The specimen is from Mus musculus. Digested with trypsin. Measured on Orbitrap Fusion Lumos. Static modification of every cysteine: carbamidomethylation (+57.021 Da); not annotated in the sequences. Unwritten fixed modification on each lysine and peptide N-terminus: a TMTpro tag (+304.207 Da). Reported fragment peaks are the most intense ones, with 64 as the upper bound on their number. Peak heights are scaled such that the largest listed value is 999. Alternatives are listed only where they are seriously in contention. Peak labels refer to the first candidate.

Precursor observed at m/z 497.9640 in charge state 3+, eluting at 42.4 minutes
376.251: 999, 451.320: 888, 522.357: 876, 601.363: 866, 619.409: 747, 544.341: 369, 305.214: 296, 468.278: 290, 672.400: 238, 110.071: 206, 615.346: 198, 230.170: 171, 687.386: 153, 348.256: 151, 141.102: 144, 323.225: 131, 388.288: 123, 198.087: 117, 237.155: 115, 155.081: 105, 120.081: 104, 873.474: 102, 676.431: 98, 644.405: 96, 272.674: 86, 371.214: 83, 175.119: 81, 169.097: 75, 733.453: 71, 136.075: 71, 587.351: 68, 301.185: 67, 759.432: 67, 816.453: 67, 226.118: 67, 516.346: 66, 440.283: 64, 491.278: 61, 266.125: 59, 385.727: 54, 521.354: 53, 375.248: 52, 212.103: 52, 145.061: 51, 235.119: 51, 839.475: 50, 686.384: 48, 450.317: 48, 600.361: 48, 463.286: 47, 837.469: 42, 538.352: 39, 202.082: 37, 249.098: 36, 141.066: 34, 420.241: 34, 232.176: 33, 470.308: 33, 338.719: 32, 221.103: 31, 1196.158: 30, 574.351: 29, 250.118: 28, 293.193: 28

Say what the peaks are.
PA-CO internal	141.102
SG internal	145.061
GP internal	155.081
PA internal	169.097
SGG internal	202.082
GGP internal	212.103
PAG internal	226.118
tag ion	305.214
y4++	338.719
a1+	348.256
b1+	376.251
y1+	451.320
a3+	516.346
y2+	522.357
b3+	544.341
b4+	601.363
y3+	619.409
a5+	644.405
b5+	672.400
y4+	676.431
y5+	733.453
b6+	759.432
b7+	816.453
b8+	873.474

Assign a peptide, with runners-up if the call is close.
APAGASGGPAK
Certainty: 99%

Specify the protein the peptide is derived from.
Nucleolar protein 14 (Nop14, Q8R3N1), residues 16 to 26.

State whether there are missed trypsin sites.
Zero.